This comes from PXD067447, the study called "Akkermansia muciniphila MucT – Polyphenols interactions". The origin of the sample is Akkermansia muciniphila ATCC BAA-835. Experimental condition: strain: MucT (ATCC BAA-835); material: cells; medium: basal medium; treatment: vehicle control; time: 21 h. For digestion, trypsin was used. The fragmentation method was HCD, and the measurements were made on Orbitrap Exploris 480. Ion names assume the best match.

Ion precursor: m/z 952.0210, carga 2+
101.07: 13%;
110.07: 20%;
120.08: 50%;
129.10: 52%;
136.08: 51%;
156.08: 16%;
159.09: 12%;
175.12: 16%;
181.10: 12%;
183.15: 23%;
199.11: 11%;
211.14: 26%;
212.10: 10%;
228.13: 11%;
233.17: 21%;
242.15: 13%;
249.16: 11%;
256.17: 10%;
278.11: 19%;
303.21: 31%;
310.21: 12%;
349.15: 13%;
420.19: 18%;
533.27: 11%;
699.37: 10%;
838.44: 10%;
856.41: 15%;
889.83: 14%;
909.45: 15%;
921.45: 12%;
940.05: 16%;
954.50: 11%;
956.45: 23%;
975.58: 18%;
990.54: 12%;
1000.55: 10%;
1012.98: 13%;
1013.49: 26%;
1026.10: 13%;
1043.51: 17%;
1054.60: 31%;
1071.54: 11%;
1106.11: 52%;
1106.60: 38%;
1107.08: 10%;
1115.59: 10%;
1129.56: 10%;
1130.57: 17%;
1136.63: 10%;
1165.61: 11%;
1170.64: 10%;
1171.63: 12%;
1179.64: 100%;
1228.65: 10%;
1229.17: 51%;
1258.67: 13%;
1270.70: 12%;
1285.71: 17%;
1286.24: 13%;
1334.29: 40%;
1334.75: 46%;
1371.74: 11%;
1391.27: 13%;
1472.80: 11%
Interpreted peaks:
| m/z | ion |
|---|---|
| 120.08 | immonium F |
| 129.10 | y1-18 |
| 136.08 | immonium Y |
| 278.11 | b2 |
| 349.15 | b3 |
| 420.19 | b4 |
| 533.27 | b5 |
| 1129.56 | y11 |
Top hit: NYAALLKAFSGMVGYAVK
ID confidence: 55%
Observed mass: 1902.027 Da